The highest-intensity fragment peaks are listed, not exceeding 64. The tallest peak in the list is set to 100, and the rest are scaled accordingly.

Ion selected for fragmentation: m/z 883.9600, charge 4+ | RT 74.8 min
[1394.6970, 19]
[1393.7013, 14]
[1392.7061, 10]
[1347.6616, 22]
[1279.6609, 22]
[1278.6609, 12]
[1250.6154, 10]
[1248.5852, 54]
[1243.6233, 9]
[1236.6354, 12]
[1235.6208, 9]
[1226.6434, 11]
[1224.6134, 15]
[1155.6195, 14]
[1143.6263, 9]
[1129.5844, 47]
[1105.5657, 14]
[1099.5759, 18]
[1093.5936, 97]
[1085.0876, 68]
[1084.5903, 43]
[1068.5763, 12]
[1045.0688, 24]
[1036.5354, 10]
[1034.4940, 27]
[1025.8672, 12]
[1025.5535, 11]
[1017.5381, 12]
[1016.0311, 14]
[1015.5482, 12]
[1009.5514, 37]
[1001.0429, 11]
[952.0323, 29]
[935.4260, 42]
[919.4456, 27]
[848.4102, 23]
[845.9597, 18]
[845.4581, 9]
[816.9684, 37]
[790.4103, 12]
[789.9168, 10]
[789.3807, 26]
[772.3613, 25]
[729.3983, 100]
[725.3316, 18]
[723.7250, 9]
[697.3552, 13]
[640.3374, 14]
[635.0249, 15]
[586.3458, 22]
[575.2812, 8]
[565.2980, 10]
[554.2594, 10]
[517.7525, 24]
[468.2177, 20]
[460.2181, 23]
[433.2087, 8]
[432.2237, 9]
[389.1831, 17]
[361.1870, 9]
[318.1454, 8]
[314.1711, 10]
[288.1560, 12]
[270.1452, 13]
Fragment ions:
int. VVD: 314.1711
int. PGY: 318.1454
a4: 361.1870
b4: 389.1831
a5: 432.2237
b5: 460.2181
int. PADGNV: 554.2594
int. PSQYV: 575.2812
y5: 586.3458
y18+++: 635.0249
y21+++: 729.3983
b8: 772.3613
y15++: 816.9684
b9: 935.4260
y18++: 952.0323
y19-NH3++: 1001.0429
y19++: 1009.5514
b10: 1034.4940
y20++: 1045.0688
y21-H2O++: 1084.5903
y21-NH3++: 1085.0876
y21++: 1093.5936
b12: 1248.5852
b13: 1347.6616
Best match: APGYAPSQYVVDVPADGNVPVAVALRPQDRPTGR - 0.90
Mods: none
Elemental formula: C156H246N46O48
Monoisotopic mass: 3531.8223 Da
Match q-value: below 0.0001
Species: Myxococcus xanthus

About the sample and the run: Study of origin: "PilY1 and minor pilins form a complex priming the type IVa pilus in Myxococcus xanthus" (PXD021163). Species: Myxococcus xanthus DK 1622. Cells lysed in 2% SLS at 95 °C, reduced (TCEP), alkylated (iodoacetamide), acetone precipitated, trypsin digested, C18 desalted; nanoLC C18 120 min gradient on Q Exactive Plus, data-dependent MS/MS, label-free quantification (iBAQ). Protease: trypsin.